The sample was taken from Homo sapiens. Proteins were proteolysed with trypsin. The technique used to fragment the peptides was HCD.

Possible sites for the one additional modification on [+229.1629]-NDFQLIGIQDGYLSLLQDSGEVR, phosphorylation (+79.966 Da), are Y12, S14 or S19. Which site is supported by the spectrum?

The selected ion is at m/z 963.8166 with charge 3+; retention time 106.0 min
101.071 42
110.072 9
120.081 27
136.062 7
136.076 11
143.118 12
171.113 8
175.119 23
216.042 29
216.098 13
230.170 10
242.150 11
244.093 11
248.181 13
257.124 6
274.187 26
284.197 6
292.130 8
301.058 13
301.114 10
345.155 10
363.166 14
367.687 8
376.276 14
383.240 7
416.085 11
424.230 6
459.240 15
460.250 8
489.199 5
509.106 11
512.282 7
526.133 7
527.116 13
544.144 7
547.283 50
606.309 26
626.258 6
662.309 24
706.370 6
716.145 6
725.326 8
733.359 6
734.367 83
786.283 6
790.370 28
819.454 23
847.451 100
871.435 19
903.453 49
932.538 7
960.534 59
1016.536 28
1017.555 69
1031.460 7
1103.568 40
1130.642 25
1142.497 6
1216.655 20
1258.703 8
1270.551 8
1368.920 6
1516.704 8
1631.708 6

Modification site Y12, peptide [+229.1629]-NDFQLIGIQDGY[+79.9663]LSLLQDSGEVR. Y12, not S14, is consistent with y10 at 1103.568 and y11 at 1216.655. With the modification on Y12 there is a fit to y5 at 547.283, y8 at 903.453 and y10 at 1103.568; with it on S19 there is not.

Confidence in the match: 99%
Annotated peaks:
immonium Q	101.071
immonium F	120.081
immonium Y	136.076
int(IG-CO)	143.118
int(IG)	171.113
y1	175.119
immonium Y(ph)	216.042
int(QD-CO)	216.098
whole tag	230.170
int(QL)	242.150
int(QD)	244.093
y2	274.187
int(LIG)	284.197
int(GY[+79.9663])	301.058
int(QDG)	301.114
int(DGY[+79.9663])	416.085
b2	459.240
y4	460.250
int(QDGY[+79.9663])	544.144
y5	547.283
b3	606.309
y6	662.309
a4	706.370
b4	734.367
y7	790.370
a5	819.454
b5	847.451
y8	903.453
a6	932.538
b6	960.534
y9	1016.536
b7	1017.555
y10	1103.568
b8	1130.642
y11	1216.655
b9	1258.703
y13	1516.704